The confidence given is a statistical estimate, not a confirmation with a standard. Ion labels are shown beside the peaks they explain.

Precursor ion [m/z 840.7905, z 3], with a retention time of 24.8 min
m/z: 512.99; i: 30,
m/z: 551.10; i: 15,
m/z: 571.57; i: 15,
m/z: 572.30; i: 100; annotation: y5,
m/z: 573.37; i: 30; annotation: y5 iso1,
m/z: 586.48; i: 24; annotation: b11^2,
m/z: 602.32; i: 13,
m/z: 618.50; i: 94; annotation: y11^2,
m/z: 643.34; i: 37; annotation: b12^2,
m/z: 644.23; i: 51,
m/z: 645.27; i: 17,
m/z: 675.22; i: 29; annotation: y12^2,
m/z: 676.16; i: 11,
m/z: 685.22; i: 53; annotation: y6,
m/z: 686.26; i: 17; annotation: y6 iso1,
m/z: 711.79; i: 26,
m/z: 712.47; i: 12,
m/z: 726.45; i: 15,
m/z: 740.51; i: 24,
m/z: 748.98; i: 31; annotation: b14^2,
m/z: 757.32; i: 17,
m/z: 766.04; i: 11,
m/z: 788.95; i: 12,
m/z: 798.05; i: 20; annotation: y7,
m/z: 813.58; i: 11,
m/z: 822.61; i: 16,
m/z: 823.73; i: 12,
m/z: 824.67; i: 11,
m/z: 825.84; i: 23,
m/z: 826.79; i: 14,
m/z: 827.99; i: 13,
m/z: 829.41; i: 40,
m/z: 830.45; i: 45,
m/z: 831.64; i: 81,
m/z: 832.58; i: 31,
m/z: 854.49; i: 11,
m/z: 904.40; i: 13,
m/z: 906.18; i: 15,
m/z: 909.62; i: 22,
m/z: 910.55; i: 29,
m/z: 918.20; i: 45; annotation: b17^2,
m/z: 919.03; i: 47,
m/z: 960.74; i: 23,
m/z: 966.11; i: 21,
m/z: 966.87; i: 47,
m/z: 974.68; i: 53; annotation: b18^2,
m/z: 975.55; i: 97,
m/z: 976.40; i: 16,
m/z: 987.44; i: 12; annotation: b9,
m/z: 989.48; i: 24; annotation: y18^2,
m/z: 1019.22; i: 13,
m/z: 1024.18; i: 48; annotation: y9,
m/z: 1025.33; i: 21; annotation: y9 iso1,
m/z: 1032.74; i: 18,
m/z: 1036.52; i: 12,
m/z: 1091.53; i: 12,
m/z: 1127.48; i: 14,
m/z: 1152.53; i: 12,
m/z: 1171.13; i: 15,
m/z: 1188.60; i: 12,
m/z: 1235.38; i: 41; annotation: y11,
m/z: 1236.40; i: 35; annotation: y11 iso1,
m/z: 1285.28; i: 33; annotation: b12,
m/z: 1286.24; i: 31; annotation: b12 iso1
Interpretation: MADKPIIFALANPNPEILPEQAK [fairly high]
PTMs: none; Calculated mass: 2519.3458 Da; Explained intensity: 44%; Backbone bonds with an ion: 8 of 22; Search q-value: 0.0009; Measured neutral mass: 2519.350 Da

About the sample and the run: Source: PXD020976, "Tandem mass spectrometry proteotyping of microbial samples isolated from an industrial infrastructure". Proteins were subjected to digestion with trypsin. Which instrument? LTQ Orbitrap. Fragment m/z values are accurate only to about 0.5.